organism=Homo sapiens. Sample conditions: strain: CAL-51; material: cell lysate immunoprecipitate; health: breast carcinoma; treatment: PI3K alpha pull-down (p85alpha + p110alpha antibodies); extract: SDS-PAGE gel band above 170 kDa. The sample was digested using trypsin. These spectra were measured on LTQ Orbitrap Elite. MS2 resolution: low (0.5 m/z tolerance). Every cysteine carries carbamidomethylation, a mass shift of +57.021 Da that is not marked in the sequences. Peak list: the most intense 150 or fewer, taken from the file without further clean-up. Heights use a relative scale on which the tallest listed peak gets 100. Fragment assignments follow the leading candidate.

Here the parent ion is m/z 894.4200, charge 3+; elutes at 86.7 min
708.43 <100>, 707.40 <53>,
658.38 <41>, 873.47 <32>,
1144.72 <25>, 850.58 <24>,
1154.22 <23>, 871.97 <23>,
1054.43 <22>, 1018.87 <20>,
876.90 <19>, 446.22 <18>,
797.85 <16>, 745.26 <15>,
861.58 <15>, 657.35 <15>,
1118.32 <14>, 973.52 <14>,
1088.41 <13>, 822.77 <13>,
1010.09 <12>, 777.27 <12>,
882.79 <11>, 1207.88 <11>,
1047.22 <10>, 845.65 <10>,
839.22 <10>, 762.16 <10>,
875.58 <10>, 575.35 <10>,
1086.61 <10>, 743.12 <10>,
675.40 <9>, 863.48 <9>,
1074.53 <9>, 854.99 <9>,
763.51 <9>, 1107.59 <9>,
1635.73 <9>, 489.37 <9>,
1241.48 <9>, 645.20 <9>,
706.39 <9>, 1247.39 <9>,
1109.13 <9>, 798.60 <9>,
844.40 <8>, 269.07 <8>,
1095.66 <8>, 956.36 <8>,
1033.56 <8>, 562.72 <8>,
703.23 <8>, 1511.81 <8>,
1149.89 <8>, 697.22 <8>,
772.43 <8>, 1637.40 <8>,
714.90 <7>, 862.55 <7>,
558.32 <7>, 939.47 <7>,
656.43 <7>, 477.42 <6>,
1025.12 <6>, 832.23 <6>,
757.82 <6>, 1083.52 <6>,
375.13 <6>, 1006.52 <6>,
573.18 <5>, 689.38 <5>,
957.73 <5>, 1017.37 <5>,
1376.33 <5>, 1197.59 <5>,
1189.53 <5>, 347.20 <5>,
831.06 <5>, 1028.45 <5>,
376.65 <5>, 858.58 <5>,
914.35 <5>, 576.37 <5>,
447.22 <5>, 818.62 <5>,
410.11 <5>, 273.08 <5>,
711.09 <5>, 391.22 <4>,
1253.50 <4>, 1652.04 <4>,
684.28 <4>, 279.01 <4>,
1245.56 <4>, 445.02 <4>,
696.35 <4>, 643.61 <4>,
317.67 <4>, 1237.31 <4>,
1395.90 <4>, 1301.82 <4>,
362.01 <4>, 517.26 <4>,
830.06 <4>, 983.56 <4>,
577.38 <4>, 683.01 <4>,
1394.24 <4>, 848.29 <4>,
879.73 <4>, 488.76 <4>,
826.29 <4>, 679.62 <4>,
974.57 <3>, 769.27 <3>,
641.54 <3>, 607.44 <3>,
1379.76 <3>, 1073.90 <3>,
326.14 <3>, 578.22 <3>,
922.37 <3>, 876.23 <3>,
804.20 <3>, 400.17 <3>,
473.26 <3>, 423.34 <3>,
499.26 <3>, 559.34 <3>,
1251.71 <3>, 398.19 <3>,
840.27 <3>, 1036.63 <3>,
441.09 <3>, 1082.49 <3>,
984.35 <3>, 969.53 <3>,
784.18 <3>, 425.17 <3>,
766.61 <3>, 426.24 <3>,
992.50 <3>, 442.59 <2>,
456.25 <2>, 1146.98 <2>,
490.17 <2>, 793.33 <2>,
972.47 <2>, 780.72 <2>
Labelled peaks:
375.13 y3+
446.22 y4+
517.26 y5+
645.20 y6+
844.40 y8+
973.52 y9+
1086.61 y10+
1251.71 b12+
798.60 b16++
854.99 b17++
1018.87 b20++
1154.22 b23++
956.36 y9-NH3+
863.48 y17-H2O++
1010.09 b20-H2O++
447.22 y4+ 13C
974.57 y9+ 13C
Possible sequences: {"MAEIGEHVAPSEAAN[+0.9840]SLEQAQAAAER": 0.25, "MAEIGEHVAPSEAANSLEQAQAAAER via the M+1 peak": 0.05}
Observed mass: 2680.238 Da